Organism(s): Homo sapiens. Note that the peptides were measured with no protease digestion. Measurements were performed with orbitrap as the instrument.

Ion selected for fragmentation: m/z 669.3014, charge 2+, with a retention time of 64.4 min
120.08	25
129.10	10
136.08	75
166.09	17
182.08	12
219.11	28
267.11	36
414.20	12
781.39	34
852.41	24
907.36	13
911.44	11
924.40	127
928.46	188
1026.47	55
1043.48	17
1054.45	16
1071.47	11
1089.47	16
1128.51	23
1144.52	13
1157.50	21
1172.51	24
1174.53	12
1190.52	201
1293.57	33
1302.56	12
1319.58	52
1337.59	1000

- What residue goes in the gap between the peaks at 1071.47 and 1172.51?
  Gap: 101.04 | Match: threonine (T) | Residue mass: 101.05

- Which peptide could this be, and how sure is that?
  YMDSRRDFTF, 99%

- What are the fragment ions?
  imm. F: 120.08
imm. Y: 136.08
y1: 166.09
a2: 267.11
y3: 414.20
b7-NH3: 907.36
y7-NH3: 911.44
b7: 924.40
y7: 928.46
y8-NH3: 1026.47
y8: 1043.48
b8-NH3: 1054.45
b8: 1071.47
a9: 1144.52
y9-NH3: 1157.50
b9: 1172.51
y9: 1174.53
precursor: 1337.59

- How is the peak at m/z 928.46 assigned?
  m/z 928.46 = y7; the last 7 residues (SRRDFTF), charge 1+.

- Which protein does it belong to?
  Lysosomal alpha-glucosidase (GAA, P10253), residues 407 to 416.

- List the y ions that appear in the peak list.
  y1, y3, y7, y8 and y9.

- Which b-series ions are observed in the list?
  b7, b8 and b9.